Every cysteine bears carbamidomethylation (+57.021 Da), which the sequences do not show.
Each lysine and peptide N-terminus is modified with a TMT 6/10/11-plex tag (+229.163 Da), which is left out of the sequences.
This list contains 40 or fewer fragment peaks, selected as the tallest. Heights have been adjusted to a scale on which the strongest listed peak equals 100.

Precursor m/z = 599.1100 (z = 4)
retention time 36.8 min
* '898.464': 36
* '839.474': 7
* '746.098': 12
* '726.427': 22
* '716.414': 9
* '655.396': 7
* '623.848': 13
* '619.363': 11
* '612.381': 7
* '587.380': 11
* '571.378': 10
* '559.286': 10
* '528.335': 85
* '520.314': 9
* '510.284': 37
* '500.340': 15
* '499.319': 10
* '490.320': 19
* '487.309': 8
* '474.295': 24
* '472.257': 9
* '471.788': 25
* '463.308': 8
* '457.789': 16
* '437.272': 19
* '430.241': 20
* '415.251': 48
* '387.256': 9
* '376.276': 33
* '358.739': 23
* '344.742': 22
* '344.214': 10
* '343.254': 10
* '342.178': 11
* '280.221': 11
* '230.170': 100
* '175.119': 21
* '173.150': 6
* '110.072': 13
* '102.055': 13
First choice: KEPEPVKPLEEAPSR
Assignment confidence: confident, 99%
Other candidates: none found
Modifications: only the fixed ones; Formula: C99[13C]12H184N23[15N]3O31; Cleavages seen: 7 of 14; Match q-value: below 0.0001; Residues the ladder does not order: K1-E2, P3-E4, V6-K7, P8-E10, A12-S14
Labelled peaks: 102.055 [E immonium], 175.119 [y1], 230.170 [tag ion], 342.178 [y3-NH3], 358.739 [b2²⁺], 430.241 [y4], 471.788 [b4²⁺], 499.319 [b7³⁺], 520.314 [b5²⁺], 559.286 [y5], 612.381 [b10³⁺], 619.363 [y9-H2O²⁺], 655.396 [b11³⁺], 726.427 [y11²⁺], 839.474 [y13²⁺], 898.464 [y8]

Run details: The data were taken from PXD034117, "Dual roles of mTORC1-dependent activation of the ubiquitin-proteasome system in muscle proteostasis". Sample: Mus musculus. Sample conditions: material: skeletal muscle. Cleaved with trypsin. Analysis was carried out on Q Exactive HF.